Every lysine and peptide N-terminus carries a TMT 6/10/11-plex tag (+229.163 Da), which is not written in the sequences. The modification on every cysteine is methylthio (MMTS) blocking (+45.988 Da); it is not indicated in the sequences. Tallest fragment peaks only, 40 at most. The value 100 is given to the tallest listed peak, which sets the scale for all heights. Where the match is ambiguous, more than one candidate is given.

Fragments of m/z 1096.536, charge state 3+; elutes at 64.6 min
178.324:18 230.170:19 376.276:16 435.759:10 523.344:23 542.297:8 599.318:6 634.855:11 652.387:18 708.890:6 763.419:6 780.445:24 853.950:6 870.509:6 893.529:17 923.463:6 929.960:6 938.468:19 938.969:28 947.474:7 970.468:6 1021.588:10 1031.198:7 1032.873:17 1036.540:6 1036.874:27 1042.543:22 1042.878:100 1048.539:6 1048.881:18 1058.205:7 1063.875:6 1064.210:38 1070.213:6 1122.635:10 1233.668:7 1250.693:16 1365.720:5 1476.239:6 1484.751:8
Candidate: RRAGAEGSS[Phospho]NVFSM[Oxidation]FDQTQIQEFK
Certainty: 0.60
Not ruled out: RRAGAEGS[Phospho]SNVFSM[Oxidation]FDQTQIQEFK - 0.40
Protein match: Myosin regulatory light chain 11 (Myl11, P97457) | Location: 8-31 | Precursor neutral mass: 3286.586 Da
Peaks accounted for (best match): whole tag 230.170, y1 376.276, b6(2+) 435.759, y2 523.344, b9-H3PO4(2+) 542.297, b10-H3PO4(2+) 599.318, y3 652.387, y4-NH3 763.419, y4 780.445, b6 870.509, y5 893.529, y13-H2O(2+) 938.468, y13-H2O(2+) isotope 938.969, y13(2+) 947.474, b16-H3PO4(2+) 970.468, y6 1021.588, p-H3PO4(3+) 1063.875, y7 1122.635, y8-NH3 1233.668, y8 1250.693, y9 1365.720

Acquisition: Organism(s): Mus musculus. The sample: strain: C57BL/6J; material: quadriceps muscle; extract: TiO2 phosphopeptide enrichment (acetyl-lysine flow-through); sex: female; mixed groups: young, aged, aged + Corylin, pooled reference. Proteolysis: trypsin. Instrument: Orbitrap Fusion Lumos.